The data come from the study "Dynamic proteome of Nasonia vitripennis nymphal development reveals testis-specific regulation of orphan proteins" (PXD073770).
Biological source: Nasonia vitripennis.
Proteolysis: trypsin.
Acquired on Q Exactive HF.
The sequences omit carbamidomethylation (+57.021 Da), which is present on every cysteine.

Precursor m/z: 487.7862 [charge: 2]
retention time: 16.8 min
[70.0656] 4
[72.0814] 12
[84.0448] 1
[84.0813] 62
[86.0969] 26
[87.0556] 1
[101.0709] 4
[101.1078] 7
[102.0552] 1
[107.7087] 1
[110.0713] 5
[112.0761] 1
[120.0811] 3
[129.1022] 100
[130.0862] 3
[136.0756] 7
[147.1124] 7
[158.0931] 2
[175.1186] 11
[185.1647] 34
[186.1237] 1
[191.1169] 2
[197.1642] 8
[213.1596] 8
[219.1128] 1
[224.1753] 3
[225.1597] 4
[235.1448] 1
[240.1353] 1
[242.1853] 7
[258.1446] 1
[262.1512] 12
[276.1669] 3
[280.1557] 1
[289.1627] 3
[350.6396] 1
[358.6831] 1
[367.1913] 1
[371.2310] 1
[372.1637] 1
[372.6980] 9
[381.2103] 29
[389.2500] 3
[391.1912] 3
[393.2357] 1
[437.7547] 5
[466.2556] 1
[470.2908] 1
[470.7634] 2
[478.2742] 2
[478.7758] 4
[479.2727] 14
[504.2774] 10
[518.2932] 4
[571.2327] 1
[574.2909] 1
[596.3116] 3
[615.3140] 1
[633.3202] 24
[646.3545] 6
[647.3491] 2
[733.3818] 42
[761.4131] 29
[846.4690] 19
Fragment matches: 175.1186 -> y1 +R, 276.1669 -> y2 +T, 389.2500 -> y3 +L, 518.2932 -> y4 +E, 646.3545 -> y5 +Q, 733.3818 -> y6 +S, 367.1913 -> y6 2+, 846.4690 -> y7 +L, 242.1853 -> b2 +KL, 158.0931 -> y1-NH3, 358.6831 -> y6-NH3 2+, 224.1753 -> b2-H2O, 225.1597 -> b2-NH3, 101.1078 -> a1, 478.7758 -> precursor-H2O 2+, 479.2727 -> precursor-NH3 2+, 84.0448 -> imm E-H2O, 84.0813 -> imm K-NH3, 86.0969 -> imm L/I, 101.0709 -> imm Q, 102.0552 -> imm E
Ranking: {"KLSQELTR": "99%"}
Modifications: none; Chemical formula: C41H75N13O14; Calculated monoisotopic mass: 973.5556 Da; Error: +2.3 ppm; Backbone bonds with an ion: 7 of 7; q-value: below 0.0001; Protein: Glycine--tRNA ligase (100123216, A0A7M7GBT4); Protein positions: 637-644; Taxon: Nasonia vitripennis; Observed mass: 973.558 Da; Residues the ladder does not order: none